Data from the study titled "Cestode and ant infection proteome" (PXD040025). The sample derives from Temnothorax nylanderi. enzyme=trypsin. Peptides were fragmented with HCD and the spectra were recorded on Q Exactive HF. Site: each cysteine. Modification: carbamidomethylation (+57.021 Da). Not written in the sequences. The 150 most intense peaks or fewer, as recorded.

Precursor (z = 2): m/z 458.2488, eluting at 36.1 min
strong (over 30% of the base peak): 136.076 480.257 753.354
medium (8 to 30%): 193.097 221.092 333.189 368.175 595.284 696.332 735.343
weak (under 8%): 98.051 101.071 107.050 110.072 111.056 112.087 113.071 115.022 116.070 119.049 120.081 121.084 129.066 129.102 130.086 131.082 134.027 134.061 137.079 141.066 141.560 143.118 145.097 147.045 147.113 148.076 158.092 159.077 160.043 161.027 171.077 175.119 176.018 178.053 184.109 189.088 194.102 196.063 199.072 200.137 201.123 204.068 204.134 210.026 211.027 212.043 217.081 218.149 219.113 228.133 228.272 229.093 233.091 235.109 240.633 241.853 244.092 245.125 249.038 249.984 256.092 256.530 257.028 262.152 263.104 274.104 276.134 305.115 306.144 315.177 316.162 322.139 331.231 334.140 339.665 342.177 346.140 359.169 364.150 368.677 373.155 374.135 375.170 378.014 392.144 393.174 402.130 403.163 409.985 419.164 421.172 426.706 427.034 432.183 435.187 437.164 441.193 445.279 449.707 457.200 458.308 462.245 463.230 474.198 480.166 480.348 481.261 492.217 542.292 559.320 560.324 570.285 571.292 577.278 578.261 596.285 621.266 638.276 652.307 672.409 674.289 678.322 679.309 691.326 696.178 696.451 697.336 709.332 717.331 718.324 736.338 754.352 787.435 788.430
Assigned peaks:
y1 147.113
y2 218.149
y3 331.231
y4 445.279
y5 559.320
y6 672.409
y7 787.435
b2 129.066
b3 244.092
y1-H2O 129.102
y1-NH3 130.086
y2-NH3 201.123
y5-NH3 542.292
b2-H2O 111.056
a2 101.071
y5 M+1 560.324
Sequences that fit: {"GADINNLAK": 0.90}
Calculated mass: 914.4821 Da
Bonds covered: 7 of 8
Observed mass: 914.483 Da
Looks chimeric with: YGTDFASR, charge 2, m/z 458.71; its peaks: y1 175.119, b2 221.092, y2 262.152, b3 322.139, y3 333.189, b4 437.164, y4 480.257, y5 595.284, y6 696.332, y7 753.354